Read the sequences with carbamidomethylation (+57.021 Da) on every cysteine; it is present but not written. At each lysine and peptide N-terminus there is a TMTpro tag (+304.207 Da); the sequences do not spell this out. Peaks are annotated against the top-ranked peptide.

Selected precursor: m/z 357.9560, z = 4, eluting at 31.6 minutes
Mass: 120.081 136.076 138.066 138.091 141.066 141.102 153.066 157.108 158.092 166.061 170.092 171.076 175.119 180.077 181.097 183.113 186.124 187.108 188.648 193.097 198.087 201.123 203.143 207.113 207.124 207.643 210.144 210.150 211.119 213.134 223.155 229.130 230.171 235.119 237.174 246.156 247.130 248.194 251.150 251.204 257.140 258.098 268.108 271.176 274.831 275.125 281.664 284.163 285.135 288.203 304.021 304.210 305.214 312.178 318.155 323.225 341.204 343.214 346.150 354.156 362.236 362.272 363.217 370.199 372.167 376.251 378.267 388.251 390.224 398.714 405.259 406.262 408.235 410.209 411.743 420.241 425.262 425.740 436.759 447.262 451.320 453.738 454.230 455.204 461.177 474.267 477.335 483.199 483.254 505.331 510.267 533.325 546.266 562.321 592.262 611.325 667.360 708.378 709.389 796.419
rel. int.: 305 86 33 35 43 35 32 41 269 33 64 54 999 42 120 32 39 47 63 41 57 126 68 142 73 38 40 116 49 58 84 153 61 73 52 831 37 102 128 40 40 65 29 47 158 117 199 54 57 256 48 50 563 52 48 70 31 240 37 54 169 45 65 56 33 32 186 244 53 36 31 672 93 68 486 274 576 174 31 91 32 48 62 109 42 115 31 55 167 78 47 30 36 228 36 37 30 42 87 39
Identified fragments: 175.119 (y1 +R) | 288.203 (y2 +L) | 425.262 (y3 +H) | 213.134 (y3^2+) | 562.321 (y4 +H) | 281.664 (y4^2+) | 709.389 (y5 +F) | 796.419 (y6 +S) | 398.714 (y6^2+) | 406.262 (b1 +T) | 505.331 (b2 +V) | 157.108 (y1-18) | 158.092 (y1-17) | 271.176 (y2-17) | 408.235 (y3-17) | 453.738 (y7-18^2+) | 454.230 (y7-17^2+) | 378.267 (a1) | 477.335 (a2) | 354.156 (int. SFH-18) | 372.167 (int. SFH) | 120.081 (imm. F) | 305.214 (intact tag)
Possible peptides:
- TVQSFHHLR	high
Chemical formula: C58[13C]7H102N18[15N]2O16
Calculated mass: 1427.7958 Da
Matched intensity: 42%
Backbone bonds with an ion: 8 of 8
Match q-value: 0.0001
Order taken from the database: none

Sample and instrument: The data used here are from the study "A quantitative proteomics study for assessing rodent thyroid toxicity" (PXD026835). Biological source: Rattus norvegicus. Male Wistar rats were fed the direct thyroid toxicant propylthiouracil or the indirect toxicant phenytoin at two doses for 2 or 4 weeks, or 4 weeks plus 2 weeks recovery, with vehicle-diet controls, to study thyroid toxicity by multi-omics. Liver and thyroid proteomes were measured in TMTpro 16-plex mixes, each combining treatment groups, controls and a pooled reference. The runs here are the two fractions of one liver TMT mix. Experimental condition: strain: Wistar (RjHan:WI), male; material: liver; fraction: 2. The peptides come from proteins digested with trypsin. Instrument: Q Exactive HF (fragmentation by HCD).